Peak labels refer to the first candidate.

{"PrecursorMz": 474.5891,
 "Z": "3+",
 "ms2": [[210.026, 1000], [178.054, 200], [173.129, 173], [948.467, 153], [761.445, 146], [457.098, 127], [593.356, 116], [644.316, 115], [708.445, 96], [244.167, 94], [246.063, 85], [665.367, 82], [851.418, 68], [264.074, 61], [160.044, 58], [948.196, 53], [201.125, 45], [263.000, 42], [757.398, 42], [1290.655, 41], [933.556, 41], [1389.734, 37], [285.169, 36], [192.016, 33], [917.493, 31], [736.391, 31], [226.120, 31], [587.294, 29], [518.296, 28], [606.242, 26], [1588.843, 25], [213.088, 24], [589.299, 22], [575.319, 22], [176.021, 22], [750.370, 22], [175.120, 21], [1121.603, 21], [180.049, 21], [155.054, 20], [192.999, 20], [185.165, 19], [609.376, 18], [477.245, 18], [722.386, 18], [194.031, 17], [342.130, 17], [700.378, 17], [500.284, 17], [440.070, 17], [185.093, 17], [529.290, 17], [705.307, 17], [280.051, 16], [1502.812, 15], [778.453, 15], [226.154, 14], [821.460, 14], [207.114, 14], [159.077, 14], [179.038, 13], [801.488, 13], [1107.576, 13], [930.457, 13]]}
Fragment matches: b2 = 285.169, y4-H2O = 500.284, y4 = 518.296, b4 = 529.290, b5 = 644.316, y5 = 665.367, b6 = 757.398, y6 = 778.453
Top hit: (cam)-RAPFDLFENKK
Conf.: 0.35
Observed mass: 1420.745 Da

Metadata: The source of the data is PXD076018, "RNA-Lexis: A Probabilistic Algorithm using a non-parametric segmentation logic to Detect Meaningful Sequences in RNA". Sample from Homo sapiens. The study presents a statistical segmentation method to find variable-length functional sequence motifs in long non-coding RNAs. Mass spectrometry was used to identify proteins bound in RNA pull-down assays with GC-rich motifs of the lncRNA SNHG14. Six pull-down samples were run. Digestion protease: trypsin. Instrument | Orbitrap Exploris 480. Note that fragments of known charge are reported as if singly charged.